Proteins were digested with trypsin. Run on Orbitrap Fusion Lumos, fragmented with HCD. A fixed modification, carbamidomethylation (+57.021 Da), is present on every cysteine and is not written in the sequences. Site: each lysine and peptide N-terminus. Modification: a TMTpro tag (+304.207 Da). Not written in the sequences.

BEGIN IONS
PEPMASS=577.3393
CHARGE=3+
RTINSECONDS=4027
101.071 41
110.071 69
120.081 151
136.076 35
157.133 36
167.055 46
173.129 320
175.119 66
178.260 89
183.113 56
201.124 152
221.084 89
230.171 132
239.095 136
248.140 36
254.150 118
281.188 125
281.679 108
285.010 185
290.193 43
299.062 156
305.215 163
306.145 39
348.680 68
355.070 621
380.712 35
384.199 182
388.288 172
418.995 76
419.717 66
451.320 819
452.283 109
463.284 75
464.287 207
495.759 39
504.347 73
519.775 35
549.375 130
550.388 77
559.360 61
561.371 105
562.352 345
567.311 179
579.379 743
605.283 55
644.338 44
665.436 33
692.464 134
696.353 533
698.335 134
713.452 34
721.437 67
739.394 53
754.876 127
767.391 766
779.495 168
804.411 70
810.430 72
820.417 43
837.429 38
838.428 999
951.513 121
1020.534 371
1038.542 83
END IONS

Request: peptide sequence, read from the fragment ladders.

Charge 3+ and m/z 577.3393 put the neutral mass of the precursor at 1728.996 Da.

y series (read from the C-terminus; start 19.018, water plus a proton):
y1 451.320: +432.302 = K(+304.21)
y2 579.379: +128.059 = Q
y3 692.464: +113.085 = L/I
y4 779.495: +87.031 = S
MH+ exceeds the last y ion by 950.51, corresponding to a gap of unknown composition

b-ion series, N-terminus onward, starting at 1.007 (a proton):
b1 452.283: +451.276 = F with the terminal +304.21
b2 567.311: +115.028 = D
b3 696.353: +129.042 = E
b4 767.391: +71.038 = A
b5 838.428: +71.037 = A
b6 951.513: +113.085 = L/I
b7 1038.542: +87.029 = S
Difference between MH+ less water and the last b ion: 673.45 = a gap of unknown composition

The sequence assigned to this spectrum is FDEAALSIQK, and its computed mass is 1728.991 Da. The mass differences alone cannot distinguish L from I.

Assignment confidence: 0.99
Explained peaks: Q immonium = 101.07, F immonium = 120.08, int(LS-CO) = 173.13, int(LS-H2O) = 183.11, int(LS) = 201.12, y2-NH3^2 = 281.68, y2^2 = 290.19, cleaved tag = 305.22, y1 = 451.32, b1 = 452.28, y2-H2O = 561.37, y2-NH3 = 562.35, b2 = 567.31, y2 = 579.38, y3 = 692.46, b3 = 696.35, a4 = 739.39, b4 = 767.39, y4 = 779.50, a5 = 810.43, b5-H2O = 820.42, b5 = 838.43, b6 = 951.51, b7-H2O = 1020.53, b7 = 1038.54